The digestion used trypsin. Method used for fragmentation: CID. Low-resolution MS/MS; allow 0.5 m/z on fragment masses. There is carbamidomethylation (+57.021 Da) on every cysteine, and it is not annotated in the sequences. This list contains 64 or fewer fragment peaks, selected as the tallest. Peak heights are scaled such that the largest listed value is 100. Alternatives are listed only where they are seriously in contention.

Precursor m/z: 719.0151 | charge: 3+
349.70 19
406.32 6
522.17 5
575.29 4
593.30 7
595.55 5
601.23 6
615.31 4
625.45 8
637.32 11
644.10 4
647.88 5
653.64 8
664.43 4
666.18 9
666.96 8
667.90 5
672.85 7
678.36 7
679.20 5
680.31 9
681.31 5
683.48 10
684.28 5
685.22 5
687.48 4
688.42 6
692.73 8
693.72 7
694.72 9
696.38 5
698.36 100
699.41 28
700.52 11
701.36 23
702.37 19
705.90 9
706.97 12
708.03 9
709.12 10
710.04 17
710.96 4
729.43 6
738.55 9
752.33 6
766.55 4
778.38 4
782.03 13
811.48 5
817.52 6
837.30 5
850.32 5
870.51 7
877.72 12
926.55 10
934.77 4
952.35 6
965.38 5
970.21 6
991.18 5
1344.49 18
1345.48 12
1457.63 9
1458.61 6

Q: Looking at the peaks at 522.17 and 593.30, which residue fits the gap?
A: Peak-to-peak difference 71.13; matches alanine (A), residue mass 71.04.

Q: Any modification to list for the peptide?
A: No, none.

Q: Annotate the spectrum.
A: [(349.70, "y6++"), (406.32, "y7++"), (522.17, "b5+"), (575.29, "b6-H2O+"), (593.30, "b6+"), (601.23, "y5+"), (615.31, "b12++"), (672.85, "b13++"), (680.31, "b7+"), (681.31, "b7+ iso1"), (698.36, "y6+"), (699.41, "y6+ iso1"), (701.36, "y12-NH3++ or y12-H2O++"), (710.04, "y12++"), (738.55, "y13++"), (782.03, "y14++"), (811.48, "y7+"), (817.52, "y15++"), (850.32, "b9+"), (870.51, "b17++"), (926.55, "y8+ or y17++"), (965.38, "b10+"), (970.21, "y18++"), (991.18, "b19++"), (1344.49, "b13+"), (1345.48, "b13+ iso1"), (1457.63, "b14+"), (1458.61, "b14+ iso1")]

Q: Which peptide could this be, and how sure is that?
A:
* SESFAASGLDYTDIPNAQIR 99%